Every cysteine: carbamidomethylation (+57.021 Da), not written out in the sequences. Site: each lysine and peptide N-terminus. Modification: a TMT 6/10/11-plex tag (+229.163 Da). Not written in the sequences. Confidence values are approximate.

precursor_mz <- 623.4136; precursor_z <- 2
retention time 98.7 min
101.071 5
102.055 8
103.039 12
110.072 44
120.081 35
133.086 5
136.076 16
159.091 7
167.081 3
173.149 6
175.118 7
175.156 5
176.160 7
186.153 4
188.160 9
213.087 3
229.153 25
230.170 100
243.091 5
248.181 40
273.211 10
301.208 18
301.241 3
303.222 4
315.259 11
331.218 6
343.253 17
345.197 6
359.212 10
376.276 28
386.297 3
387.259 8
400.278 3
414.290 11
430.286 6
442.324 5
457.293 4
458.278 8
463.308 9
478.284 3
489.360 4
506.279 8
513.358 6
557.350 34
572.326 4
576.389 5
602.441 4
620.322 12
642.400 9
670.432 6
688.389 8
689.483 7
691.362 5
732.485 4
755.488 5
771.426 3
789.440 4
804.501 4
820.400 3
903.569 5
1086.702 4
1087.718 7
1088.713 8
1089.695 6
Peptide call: IVDLLSK, secure
Modifications: only the fixed ones
Chemical formula: C52[13C]8H106N10[15N]2O15
Calculated mass: 1244.8110 Da
Bond coverage: 6 of 6
Neutral mass: 1244.813 Da
Peak labels:
230.170 → cleaved tag
315.259 → a1
343.253 → b1
376.276 → y1
442.324 → b2
463.308 → y2
557.350 → b3
576.389 → y3
670.432 → b4
689.483 → y4
804.501 → y5
903.569 → y6

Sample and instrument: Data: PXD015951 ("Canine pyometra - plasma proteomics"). Sampled organism(s): Canis lupus familiaris. Experimental condition: material: blood plasma. Digest: trypsin. Spectra were acquired on Q Exactive Plus.